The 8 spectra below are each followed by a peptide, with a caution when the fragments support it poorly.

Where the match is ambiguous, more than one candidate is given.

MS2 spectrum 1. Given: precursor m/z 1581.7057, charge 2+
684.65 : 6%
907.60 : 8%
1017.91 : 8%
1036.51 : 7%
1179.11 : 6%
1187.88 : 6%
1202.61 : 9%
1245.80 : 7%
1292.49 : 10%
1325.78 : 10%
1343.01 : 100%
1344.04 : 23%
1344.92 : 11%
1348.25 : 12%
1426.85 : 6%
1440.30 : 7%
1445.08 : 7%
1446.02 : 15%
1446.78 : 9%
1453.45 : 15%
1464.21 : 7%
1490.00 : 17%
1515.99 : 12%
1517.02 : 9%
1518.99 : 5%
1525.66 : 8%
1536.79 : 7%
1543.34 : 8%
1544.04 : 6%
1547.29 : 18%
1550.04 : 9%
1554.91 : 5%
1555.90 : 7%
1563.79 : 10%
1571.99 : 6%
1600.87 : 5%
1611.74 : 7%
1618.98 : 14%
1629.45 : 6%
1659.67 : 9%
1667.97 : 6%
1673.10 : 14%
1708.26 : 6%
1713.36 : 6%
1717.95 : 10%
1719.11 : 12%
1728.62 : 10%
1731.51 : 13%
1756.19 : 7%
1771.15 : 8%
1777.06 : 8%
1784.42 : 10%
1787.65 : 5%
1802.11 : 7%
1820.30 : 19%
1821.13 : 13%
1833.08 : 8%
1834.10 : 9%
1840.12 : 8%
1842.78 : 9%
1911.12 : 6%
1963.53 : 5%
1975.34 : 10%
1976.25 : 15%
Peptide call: LGLSIDDDVSGDAADVEM[+15.9949]PPLEEGNDAEGSK selected as M+1
Estimated probability: 0.60
Annotation: 1343.01 y13; 1344.04 y13 M+1; 1490.00 y14; 1976.25 y19 M+1; 1673.10 b17; 1618.98 y15; 1515.99 a16 or y30-H2O^2; 1719.11 y16 M+1; 1325.78 y13-NH3; 1975.34 y19; 1717.95 y16; 1834.10 y17 M+1; 1833.08 y17; 1245.80 y12; 1802.11 b18-H2O; 1445.08 b15; 1544.04 b16; 1426.85 b15-H2O; 1187.88 b12; 1600.87 y15-H2O

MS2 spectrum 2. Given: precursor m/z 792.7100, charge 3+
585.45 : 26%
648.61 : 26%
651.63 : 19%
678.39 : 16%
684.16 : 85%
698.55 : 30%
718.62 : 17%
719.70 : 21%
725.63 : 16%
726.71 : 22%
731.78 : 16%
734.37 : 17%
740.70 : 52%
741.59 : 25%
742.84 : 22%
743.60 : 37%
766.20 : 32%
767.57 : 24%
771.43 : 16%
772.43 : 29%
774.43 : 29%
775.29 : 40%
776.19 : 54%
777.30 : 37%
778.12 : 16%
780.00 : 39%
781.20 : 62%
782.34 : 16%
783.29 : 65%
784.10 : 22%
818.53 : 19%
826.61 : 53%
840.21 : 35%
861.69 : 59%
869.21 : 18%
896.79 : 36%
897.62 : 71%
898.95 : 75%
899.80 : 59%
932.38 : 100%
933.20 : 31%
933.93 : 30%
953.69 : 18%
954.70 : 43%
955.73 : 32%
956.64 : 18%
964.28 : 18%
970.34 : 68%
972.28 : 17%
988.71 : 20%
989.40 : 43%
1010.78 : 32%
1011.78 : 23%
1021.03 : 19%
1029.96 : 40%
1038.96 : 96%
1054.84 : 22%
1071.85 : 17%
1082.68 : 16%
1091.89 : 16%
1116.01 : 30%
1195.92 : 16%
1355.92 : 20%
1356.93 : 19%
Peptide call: YHPEVDPDEVNALAQLM[+15.9949]TW[+3.9949]K
Estimated probability: 0.85
Calculated monoisotopic mass: 2375.1104 Da
Intensity explained: 34%
Bond coverage: 11 of 19
Residues whose order the peaks leave open: Y1-H2, P3-D6, P7-D8, N11-A12, T18-K20
Annotation: 1038.96 y18^2; 684.16 b12^2; 897.62 y7; 970.34 b17^2; 776.19 b14^2; 826.61 y6; 740.70 b13^2; 896.79 b16^2; 840.21 b15^2; 1010.78 y8; 698.55 y5; 585.45 y4; 1011.78 y8 M+1; 818.53 y14^2; 953.69 b8; 1082.68 b9; 1195.92 y10

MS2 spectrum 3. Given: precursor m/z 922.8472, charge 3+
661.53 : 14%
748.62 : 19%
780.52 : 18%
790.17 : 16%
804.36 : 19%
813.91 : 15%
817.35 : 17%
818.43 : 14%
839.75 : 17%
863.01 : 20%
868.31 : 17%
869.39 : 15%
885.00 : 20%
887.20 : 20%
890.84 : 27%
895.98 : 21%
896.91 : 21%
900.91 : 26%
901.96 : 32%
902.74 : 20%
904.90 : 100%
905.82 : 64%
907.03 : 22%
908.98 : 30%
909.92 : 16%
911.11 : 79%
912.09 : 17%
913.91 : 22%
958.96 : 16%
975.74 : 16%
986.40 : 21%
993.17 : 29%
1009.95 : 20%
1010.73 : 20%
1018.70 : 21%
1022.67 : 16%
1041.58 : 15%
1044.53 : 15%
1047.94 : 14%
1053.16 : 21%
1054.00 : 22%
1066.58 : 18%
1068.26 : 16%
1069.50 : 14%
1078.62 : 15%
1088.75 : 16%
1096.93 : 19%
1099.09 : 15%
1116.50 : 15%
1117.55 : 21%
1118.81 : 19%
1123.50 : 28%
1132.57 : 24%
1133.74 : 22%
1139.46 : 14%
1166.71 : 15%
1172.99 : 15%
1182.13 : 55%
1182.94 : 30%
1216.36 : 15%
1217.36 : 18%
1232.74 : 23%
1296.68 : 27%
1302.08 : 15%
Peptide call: ARQDLPELVTLAEIGAINLSSAVTQR selected as M+1
Estimated probability: 0.50
Annotation: 1182.13 b23^2; 1053.16 b20^2; 895.98 b17^2; 1096.93 b21^2; 839.75 b16^2; 1022.67 b9; 1088.75 y10; 661.53 y6

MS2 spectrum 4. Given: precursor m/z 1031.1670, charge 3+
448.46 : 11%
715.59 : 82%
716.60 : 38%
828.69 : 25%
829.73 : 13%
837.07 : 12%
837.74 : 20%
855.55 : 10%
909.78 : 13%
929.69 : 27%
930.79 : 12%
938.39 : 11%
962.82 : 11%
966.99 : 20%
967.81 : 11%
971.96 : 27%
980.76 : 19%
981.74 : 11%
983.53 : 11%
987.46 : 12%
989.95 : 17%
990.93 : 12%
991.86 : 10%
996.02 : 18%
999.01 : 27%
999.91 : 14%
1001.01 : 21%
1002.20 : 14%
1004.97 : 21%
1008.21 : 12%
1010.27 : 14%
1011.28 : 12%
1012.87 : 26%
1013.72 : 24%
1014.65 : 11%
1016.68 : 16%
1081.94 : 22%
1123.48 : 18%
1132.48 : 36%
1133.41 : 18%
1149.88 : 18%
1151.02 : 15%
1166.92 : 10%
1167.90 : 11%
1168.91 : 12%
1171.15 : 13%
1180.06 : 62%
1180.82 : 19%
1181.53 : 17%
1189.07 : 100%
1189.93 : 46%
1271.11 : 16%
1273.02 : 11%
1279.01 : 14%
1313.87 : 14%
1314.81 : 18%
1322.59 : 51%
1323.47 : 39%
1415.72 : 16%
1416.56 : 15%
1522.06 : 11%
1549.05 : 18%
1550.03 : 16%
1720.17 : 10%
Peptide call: N[+0.9840]LHSVESAGAAYGAAAVGGEEGYTLPAVWSR
Estimated probability: 0.60
Annotation: 1189.07 b25^2; 715.59 y6; 1180.06 b25-H2O^2; 1322.59 b28^2; 716.60 y6 M+1; 1132.48 b24^2; 929.69 y8; 971.96 b21^2; 828.69 y7; 837.74 y16-H2O^2; 1149.88 y10; 1415.72 b29^2; 1151.02 y10 M+1; 1279.01 y11; 1313.87 b28-H2O^2; 829.73 y7 M+1; 930.79 y8 M+1; 448.46 y3; 1522.06 y14

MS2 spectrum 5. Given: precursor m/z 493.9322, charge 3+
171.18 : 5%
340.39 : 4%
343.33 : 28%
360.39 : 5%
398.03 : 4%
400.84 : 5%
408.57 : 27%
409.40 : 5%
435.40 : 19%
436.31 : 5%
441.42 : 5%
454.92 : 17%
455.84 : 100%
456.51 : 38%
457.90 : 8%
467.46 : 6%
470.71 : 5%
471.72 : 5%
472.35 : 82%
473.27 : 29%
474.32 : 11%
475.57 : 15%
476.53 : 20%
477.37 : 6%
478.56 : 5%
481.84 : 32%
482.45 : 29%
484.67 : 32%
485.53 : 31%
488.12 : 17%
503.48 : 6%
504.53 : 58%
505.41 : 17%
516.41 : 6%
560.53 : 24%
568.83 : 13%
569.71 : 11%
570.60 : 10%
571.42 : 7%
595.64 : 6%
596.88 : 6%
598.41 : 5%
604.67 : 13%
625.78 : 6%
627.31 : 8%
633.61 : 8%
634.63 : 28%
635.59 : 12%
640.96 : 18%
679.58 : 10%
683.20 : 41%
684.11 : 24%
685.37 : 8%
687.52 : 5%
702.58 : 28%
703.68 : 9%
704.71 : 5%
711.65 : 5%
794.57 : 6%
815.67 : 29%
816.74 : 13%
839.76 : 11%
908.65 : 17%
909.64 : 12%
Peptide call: HALLPFDNVEAPR selected as M+1
Estimated probability: 0.99
Calculated monoisotopic mass: 1477.7678 Da
Intensity explained: 31%
Bond coverage: 7 of 12
Residues whose order the peaks leave open: H1-L4, P5-F6, P12-R13
Annotation: 472.35 y4; 504.53 b9^2; 473.27 y4 M+1; 343.33 y3 or y6^2; 435.40 b4; 454.92 b8^2; 908.65 b8; 568.83 b10^2; 604.67 b11^2; 909.64 b8 M+1; 679.58 b6; 685.37 y6; 794.57 b7; 436.31 b4 M+1; 400.84 y7^2; 340.39 b6^2; 398.03 b7^2

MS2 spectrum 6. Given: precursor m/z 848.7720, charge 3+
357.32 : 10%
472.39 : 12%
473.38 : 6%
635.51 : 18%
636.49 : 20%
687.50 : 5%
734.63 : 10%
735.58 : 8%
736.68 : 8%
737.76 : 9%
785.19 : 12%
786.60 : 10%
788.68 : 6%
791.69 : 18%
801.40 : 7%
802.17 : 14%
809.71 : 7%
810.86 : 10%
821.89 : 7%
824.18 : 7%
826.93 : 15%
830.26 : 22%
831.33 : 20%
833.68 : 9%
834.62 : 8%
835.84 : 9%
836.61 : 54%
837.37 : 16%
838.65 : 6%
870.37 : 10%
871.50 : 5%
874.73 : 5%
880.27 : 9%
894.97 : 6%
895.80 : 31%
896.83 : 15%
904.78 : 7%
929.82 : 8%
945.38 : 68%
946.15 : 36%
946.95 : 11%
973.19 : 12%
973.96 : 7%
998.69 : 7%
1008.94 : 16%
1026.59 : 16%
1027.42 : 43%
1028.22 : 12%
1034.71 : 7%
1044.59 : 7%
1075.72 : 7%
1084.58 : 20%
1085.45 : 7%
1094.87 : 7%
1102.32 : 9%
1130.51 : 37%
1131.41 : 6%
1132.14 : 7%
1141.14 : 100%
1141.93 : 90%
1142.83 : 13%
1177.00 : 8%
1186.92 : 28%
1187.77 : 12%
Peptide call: TALGDAASVSSLLTTTEAVVYDLPK with a sodium ion in place of a proton (+21.982 Da) (unlocalised)
Estimated probability: 0.90
Annotation: 836.61 y15^2; 1130.51 y22^2; 1186.92 y23^2 or b13; 635.51 y5; 1008.94 y19^2; 472.39 y4; 973.19 y18^2; 786.60 b9; 357.32 y3; 734.63 y6; 833.68 y7; 880.27 y16^2; 929.82 y17^2; 1094.87 b22^2; 904.78 y8; 687.50 b8

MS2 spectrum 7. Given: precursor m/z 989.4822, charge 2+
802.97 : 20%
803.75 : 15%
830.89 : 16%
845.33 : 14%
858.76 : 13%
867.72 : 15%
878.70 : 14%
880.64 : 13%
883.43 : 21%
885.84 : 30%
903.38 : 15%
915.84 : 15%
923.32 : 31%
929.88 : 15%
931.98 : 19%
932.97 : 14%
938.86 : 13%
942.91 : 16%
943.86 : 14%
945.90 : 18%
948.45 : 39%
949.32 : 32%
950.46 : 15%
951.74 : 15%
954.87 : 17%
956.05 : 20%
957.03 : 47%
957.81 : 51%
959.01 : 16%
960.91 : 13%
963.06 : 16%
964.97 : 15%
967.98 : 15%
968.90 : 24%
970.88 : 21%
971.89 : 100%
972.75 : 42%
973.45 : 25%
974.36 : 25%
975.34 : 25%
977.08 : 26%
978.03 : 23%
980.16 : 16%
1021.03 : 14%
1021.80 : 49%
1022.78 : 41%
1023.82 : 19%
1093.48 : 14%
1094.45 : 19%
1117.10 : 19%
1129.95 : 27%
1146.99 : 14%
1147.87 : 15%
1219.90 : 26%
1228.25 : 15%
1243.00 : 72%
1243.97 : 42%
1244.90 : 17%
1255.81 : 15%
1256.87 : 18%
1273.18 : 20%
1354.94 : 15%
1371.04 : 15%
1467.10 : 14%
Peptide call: DQESM[+15.9949]QPLFNFLQVHK selected as M+1
Estimated probability: 0.45
Annotation: 1243.00 y10; 1243.97 y10 M+1; 980.16 parent-H2O^2

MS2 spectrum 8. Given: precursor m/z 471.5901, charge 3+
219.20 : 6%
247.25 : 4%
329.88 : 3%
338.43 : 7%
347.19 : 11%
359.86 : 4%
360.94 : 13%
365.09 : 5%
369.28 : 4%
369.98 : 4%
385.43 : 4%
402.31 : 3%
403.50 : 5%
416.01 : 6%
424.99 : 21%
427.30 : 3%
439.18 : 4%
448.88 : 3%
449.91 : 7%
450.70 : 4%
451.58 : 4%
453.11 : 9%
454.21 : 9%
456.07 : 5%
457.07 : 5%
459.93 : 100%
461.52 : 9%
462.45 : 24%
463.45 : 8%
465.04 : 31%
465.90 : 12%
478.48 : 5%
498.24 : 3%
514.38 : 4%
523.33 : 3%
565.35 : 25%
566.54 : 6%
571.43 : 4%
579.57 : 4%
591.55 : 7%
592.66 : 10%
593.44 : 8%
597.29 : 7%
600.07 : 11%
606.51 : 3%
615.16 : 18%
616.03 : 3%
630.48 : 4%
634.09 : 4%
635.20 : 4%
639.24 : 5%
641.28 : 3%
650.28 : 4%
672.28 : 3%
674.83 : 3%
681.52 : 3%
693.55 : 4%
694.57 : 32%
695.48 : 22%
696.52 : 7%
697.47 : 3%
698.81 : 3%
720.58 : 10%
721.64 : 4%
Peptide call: AGLHIVEQSLW[+31.9898]K
Estimated probability: 0.80
Annotation: 565.35 y4; 424.99 b8^2; 360.94 b7^2; 347.19 y2-H2O or y5^2; 720.58 b7; 461.52 y7^2; 591.55 b6; 566.54 y4 M+1; 478.48 y3; 693.55 y5; 721.64 b7 M+1

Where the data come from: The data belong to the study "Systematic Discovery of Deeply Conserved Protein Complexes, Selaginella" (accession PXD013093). The sample derives from Selaginella moellendorffii. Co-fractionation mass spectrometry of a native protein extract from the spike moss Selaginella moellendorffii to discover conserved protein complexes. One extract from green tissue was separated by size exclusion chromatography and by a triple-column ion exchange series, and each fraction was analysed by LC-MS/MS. The enzyme used for digestion was trypsin. Spectra from Orbitrap Fusion Lumos. The fragment scans are low resolution (about ±0.5 m/z).